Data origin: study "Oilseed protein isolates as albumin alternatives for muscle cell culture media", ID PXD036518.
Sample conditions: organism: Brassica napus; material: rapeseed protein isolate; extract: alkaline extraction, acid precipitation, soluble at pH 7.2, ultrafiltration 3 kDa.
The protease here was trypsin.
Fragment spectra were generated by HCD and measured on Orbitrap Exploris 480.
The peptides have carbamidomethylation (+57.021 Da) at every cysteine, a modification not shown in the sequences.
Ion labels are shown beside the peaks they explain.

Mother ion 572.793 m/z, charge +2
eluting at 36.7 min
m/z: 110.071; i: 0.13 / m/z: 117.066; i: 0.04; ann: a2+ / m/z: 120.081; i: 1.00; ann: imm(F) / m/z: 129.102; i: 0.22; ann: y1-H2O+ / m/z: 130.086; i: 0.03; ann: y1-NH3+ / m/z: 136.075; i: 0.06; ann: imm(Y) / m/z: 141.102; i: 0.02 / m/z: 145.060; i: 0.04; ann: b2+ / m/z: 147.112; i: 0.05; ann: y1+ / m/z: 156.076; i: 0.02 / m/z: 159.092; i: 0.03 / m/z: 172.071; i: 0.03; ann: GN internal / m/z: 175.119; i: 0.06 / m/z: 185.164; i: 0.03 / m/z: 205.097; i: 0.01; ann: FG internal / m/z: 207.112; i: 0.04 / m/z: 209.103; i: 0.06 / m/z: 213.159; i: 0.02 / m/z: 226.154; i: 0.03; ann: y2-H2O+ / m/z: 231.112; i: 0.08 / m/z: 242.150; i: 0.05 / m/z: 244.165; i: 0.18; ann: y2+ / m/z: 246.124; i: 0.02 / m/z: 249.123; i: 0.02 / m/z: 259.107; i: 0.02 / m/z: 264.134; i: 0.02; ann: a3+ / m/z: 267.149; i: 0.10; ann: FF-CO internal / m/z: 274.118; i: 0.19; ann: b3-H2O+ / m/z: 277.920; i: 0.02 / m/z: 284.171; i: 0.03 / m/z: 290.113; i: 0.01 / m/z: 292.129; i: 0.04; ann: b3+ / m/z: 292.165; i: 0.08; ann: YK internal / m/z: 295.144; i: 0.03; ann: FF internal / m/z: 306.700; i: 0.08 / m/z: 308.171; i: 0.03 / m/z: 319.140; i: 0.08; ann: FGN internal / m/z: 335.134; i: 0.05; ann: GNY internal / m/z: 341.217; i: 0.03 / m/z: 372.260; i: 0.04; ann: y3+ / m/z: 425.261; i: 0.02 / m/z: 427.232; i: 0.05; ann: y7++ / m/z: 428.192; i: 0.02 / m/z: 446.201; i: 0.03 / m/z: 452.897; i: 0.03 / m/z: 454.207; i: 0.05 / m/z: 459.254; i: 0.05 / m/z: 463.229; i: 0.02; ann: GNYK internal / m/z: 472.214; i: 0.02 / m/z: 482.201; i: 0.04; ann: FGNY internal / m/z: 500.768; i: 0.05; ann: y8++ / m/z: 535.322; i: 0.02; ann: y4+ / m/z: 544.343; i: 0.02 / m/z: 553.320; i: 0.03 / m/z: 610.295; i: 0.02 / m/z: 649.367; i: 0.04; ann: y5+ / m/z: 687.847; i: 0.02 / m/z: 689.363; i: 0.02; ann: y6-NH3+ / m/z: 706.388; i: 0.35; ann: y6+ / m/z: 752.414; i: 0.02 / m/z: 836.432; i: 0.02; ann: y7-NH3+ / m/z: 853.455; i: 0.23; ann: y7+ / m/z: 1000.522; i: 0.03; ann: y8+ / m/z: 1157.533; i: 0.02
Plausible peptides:
1. GSFFGNYKPK, confident
Mods: none
Elemental formula: C55H77N13O14
Monoisotopic mass: 1143.5713 Da
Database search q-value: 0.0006
Measured neutral mass: 1143.571 Da